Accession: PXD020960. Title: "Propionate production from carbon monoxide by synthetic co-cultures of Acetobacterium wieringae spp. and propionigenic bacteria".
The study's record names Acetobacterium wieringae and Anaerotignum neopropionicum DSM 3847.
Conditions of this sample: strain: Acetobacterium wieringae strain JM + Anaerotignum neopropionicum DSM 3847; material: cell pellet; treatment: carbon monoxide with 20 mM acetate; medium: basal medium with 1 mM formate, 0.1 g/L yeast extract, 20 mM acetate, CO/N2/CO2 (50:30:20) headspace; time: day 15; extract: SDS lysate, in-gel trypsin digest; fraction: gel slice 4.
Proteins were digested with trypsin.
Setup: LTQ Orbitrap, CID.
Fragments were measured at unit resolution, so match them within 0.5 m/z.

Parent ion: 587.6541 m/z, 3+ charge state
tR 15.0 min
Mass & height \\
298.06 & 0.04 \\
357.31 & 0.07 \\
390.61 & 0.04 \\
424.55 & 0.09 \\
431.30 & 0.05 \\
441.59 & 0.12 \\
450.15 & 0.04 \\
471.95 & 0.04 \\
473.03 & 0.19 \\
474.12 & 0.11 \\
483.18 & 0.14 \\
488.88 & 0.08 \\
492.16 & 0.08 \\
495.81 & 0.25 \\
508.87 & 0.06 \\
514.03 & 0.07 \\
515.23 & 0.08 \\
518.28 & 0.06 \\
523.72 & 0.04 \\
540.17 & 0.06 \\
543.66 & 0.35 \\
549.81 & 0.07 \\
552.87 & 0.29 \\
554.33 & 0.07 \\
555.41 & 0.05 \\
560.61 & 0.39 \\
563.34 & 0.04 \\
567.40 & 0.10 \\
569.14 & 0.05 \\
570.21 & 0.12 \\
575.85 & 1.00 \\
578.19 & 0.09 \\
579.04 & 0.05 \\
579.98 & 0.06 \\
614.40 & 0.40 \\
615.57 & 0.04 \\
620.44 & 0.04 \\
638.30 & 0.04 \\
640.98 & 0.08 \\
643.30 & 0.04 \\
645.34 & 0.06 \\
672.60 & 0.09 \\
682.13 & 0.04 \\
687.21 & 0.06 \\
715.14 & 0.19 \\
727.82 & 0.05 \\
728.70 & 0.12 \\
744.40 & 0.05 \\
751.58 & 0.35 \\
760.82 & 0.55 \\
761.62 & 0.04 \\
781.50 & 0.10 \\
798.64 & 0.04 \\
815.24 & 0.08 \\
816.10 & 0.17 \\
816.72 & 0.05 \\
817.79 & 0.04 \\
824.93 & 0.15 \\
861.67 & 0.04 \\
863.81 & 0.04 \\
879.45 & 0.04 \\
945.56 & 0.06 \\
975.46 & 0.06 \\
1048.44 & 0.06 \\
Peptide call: IKDKLEAM(+15.99)TTAAPVEK (0.99)
Formula: C76H133N19O26S; Precursor mass error: +0.8 ppm; Share of listed intensity explained: 27%; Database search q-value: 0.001; Order taken from the database: I1-K2, D3-M8, P13-K16
Marked peaks:
y6: 614.40
y7: 715.14
y14(2+): 760.82
b8: 945.56
b9(2+): 523.72
b12(2+): 645.34
y14-18(2+): 751.58
b7-17: 781.50
b8(2+) or y9-18(2+): 473.03
b9-17(2+) or b9-18(2+): 515.23
y6 iso1: 615.57